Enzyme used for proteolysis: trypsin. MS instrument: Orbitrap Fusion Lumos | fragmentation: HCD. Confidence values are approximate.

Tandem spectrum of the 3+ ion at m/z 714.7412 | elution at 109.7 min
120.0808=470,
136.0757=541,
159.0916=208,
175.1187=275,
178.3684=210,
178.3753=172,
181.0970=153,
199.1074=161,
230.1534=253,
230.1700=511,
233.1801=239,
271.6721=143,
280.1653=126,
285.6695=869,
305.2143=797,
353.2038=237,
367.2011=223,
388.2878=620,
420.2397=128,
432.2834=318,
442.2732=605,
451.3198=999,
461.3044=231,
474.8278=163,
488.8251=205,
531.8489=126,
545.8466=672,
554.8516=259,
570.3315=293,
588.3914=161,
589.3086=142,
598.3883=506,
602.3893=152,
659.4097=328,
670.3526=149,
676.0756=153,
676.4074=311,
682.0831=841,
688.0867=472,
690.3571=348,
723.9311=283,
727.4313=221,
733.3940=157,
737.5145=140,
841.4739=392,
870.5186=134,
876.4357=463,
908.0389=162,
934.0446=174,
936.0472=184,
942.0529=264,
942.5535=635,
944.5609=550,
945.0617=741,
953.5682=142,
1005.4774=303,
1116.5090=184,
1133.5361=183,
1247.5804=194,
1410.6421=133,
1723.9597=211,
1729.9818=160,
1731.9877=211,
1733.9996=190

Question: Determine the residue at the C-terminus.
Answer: That is lysine (K).

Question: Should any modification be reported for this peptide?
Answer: Reportable modification: yes; a TMTpro tag on the N-terminus, a TMTpro tag on K1, phosphorylation on S3 and a TMTpro tag on K10.

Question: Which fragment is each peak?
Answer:
120.0808	imm F
305.2143	whole tag
432.2834	b3-H3PO4(2+)
451.3198	y1
488.8251	b4-H3PO4(2+)
545.8466	b5-H3PO4(2+)
598.3883	y2
602.3893	b6-H3PO4(2+)
659.4097	b7-H3PO4(2+)
682.0831	p-H3PO4(3+)
723.9311	b8-H3PO4(2+)
727.4313	y3
737.5145	b1
841.4739	y4

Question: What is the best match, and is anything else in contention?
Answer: {"(tmtpro)-K(tmtpro)GS(ph)LNINEFK(tmtpro)": 0.99}

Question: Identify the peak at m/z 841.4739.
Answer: Ion y4 is the peak at m/z 841.4739: the last 4 residues (NEFK), charge 1+.

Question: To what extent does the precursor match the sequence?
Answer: The deviation from the calculated m/z of 714.7429 is -2.3 ppm.